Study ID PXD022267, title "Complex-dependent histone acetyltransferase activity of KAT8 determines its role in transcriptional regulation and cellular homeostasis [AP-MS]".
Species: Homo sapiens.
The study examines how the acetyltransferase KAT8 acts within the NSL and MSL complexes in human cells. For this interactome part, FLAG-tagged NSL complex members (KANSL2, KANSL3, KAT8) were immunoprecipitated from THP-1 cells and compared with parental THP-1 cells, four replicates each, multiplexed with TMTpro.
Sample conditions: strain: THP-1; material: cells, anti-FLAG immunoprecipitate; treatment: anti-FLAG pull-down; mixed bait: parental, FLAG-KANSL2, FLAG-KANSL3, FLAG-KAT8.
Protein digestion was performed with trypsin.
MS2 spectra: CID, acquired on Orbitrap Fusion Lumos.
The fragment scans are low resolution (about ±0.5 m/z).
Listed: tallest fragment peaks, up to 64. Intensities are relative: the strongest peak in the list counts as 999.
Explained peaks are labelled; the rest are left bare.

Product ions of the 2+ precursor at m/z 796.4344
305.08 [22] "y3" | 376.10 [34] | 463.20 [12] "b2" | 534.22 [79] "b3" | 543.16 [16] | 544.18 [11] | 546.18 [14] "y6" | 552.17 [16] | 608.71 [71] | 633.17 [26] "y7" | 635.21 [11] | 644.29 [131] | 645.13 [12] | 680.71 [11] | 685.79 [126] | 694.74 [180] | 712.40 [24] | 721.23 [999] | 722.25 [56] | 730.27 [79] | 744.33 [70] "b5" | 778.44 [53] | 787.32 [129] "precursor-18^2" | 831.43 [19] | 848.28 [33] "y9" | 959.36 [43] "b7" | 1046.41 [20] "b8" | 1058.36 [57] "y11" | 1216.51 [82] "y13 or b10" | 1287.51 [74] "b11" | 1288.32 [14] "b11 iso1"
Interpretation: (+304.21)-ASAPLSQSGLATAN
Posterior probability: 99%
Mods: a TMTpro tag on the N-terminus
Calculated mass: 1590.8538 Da
Precursor error: +0.3 ppm
Intensity explained: 27%
Bond coverage: 6 of 13
Source protein: KAT8 regulatory NSL complex subunit 2 (KANSL2, Q9H9L4)
Position in protein: 470-483
Observed mass: 1590.854 Da